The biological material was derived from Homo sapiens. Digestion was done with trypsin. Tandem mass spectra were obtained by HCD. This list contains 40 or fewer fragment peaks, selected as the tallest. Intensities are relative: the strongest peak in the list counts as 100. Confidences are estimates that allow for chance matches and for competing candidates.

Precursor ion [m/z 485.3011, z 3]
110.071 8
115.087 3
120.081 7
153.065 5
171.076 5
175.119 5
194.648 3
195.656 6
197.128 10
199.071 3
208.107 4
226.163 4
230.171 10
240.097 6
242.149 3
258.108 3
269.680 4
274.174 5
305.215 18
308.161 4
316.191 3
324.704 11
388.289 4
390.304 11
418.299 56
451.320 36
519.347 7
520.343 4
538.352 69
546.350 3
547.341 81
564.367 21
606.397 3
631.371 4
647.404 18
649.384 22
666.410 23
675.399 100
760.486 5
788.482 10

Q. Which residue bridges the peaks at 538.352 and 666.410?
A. Spacing 128.058 -> glutamine (Q), residue mass 128.059.

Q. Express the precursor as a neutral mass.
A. 1452.881 Da, which is the difference m/z − 1.00728 multiplied by 3.

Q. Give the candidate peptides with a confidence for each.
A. (+304.21)-LEQIQSK(+304.21)
Confidence in the match: good, 95%

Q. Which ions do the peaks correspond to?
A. 675.40: b3 | 547.34: b2 | 538.35: y2 | 418.30: b1 | 451.32: y1 | 666.41: y3 | 649.38: y3-17 | 305.22: intact tag | 647.40: a3 | 390.30: a1 | 324.70: y3-18(2+) | 788.48: b4 | 519.35: a2 | 240.10: EQ-18 internal | 760.49: a4 | 520.34: y2-18 | 226.16: y1(2+) | 269.68: y2(2+) | 242.15: QI internal | 258.11: EQ internal

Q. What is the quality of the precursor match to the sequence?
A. Compared with the calculated m/z (485.3005), the error amounts to +1.2 ppm.

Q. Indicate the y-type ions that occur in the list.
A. y1, y2 and y3.